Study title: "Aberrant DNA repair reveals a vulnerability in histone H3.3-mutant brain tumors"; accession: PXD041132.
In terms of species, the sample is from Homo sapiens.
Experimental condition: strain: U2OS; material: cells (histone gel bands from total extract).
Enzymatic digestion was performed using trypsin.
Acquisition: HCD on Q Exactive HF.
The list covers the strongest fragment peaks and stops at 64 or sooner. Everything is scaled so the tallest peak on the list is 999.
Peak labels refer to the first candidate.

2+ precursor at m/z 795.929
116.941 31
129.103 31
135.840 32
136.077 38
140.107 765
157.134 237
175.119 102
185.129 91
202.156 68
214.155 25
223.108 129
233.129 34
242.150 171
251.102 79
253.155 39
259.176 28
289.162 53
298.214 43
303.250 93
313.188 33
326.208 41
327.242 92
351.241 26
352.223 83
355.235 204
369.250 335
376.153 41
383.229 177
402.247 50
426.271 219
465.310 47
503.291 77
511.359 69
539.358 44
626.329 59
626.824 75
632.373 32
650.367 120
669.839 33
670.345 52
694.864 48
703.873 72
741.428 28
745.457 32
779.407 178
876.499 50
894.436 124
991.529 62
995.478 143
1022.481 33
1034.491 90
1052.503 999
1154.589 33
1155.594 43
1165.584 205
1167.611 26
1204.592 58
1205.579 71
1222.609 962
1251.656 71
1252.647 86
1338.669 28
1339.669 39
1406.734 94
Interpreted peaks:
m/z 1052.503: y9
m/z 1222.609: y11
m/z 369.250: b3
m/z 157.134: a2
m/z 426.271: b4
m/z 1165.584: y10
m/z 355.235: internal-LK(prop)G
m/z 779.407: y6
m/z 242.150: internal-K(prop)G
m/z 995.478: y8
m/z 894.436: y7
m/z 650.367: y5
m/z 175.119: y1
m/z 1406.734: y12
m/z 185.129: b2
m/z 1034.491: y9-H2O
m/z 352.223: b3-NH3
m/z 503.291: y4
m/z 703.873: y12^2
m/z 1205.579: y11-NH3
m/z 511.359: a5
m/z 1204.592: y11-H2O
m/z 289.162: y2
m/z 402.247: y3
m/z 694.864: y12-H2O^2
m/z 539.358: b5
m/z 298.214: internal-LK(prop)
m/z 351.241: b3-H2O
m/z 214.155: internal-K(prop)G-CO
ID: ALK(prop)GIGTDEFTLNR (confidence 0.90)
Mods: propionylation on K3 | Intensity explained: 66% | Cleavages seen: 12 of 13 | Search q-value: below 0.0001 | Source protein: Annexin A3 (ANXA3, P12429)